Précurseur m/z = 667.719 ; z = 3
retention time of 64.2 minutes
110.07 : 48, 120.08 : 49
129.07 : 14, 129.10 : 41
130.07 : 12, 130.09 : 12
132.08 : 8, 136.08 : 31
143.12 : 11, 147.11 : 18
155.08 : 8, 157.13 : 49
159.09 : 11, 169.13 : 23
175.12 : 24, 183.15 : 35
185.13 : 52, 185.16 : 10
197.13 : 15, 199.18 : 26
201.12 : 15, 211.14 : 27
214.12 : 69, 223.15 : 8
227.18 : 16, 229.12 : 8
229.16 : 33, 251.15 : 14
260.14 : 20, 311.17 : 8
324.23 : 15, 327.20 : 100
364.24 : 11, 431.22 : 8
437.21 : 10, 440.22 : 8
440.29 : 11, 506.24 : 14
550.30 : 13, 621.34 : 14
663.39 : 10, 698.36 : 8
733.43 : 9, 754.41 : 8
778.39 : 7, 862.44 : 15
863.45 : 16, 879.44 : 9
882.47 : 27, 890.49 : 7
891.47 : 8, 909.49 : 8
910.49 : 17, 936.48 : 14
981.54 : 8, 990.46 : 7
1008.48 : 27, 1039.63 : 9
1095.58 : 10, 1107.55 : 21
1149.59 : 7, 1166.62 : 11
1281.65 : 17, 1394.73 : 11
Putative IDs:
1. AIVPILLDANVSTYDKIR [99%]
PTMs: none
Elemental formula: C91H153N23O27
Explained intensity: 22%
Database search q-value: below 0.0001
From protein: Syntaxin-binding protein 1 (STXBP1, G1TMP7)
Protein's organism: Oryctolagus cuniculus
Stretches of unproven order: A1-I2, V3-I5, S12-I17
Peak assignments:
110.07 : 48 (?), 120.08 : 49 (?)
129.07 : 14 (?), 129.10 : 41 (?)
130.07 : 12 (?), 130.09 : 12 (?)
132.08 : 8 (?), 136.08 : 31 (immonium Y)
143.12 : 11 (?), 147.11 : 18 (?)
155.08 : 8 (?), 157.13 : 49 (a2)
159.09 : 11 (?), 169.13 : 23 (?)
175.12 : 24 (y1), 183.15 : 35 (?)
185.13 : 52 (b2), 185.16 : 10 (?)
197.13 : 15 (?), 199.18 : 26 (?)
201.12 : 15 (?), 211.14 : 27 (?)
214.12 : 69 (?), 223.15 : 8 (?)
227.18 : 16 (?), 229.12 : 8 (?)
229.16 : 33 (?), 251.15 : 14 (?)
260.14 : 20 (?), 311.17 : 8 (?)
324.23 : 15 (internal PIL), 327.20 : 100 (?)
364.24 : 11 (?), 431.22 : 8 (?)
437.21 : 10 (?), 440.22 : 8 (?)
440.29 : 11 (?), 506.24 : 14 (?)
550.30 : 13 (?), 621.34 : 14 (?)
663.39 : 10 (?), 698.36 : 8 (?)
733.43 : 9 (?), 754.41 : 8 (y13^2+)
778.39 : 7 (?), 862.44 : 15 (?)
863.45 : 16 (?), 879.44 : 9 (?)
882.47 : 27 (y7), 890.49 : 7 (?)
891.47 : 8 (?), 909.49 : 8 (?)
910.49 : 17 (?), 936.48 : 14 (?)
981.54 : 8 (y8), 990.46 : 7 (?)
1008.48 : 27 (?), 1039.63 : 9 (?)
1095.58 : 10 (y9), 1107.55 : 21 (?)
1149.59 : 7 (y10-NH3), 1166.62 : 11 (y10)
1281.65 : 17 (y11), 1394.73 : 11 (y12)

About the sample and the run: organism=Oryctolagus cuniculus. Sample details: material: brain-derived extracellular vesicles. The peptides result from digestion with trypsin. Analysis was carried out on Orbitrap Exploris 240.